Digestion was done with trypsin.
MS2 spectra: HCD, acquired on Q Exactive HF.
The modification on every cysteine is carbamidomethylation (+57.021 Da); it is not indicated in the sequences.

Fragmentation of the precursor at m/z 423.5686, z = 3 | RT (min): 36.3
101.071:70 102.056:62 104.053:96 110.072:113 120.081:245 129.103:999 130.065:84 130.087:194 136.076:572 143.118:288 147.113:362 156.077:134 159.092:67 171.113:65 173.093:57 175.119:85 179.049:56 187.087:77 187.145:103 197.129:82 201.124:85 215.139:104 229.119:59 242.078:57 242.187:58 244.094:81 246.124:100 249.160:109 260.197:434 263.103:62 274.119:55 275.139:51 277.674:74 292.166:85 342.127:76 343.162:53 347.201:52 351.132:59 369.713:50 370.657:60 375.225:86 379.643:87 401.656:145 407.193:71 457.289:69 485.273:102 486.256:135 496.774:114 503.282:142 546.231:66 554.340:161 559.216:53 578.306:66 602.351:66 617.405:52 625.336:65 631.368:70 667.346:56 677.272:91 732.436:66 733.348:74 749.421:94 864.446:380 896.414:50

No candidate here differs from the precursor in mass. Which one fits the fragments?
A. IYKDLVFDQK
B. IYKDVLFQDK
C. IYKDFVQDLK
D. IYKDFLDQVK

Best fit: C

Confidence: confident
Peak assignments: 129.10 (y1-H2O) | 136.08 (Imm-Y) | 260.20 (y2) | 864.45 (y7) | 147.11 (y1) | 120.08 (Imm-F) | 130.09 (y1-NH3) | 503.28 (y4) | 486.26 (y4-NH3) | 496.77 (y8(2+)) | 249.16 (a2) | 485.27 (y4-H2O) | 749.42 (y6) | 375.23 (y3) | 407.19 (internal YKD) | 101.07 (Imm-Q) | 578.31 (y9(2+)) | 602.35 (y5) | 242.19 (y2-H2O) | 667.35 (b5) | 343.16 (internal VQD)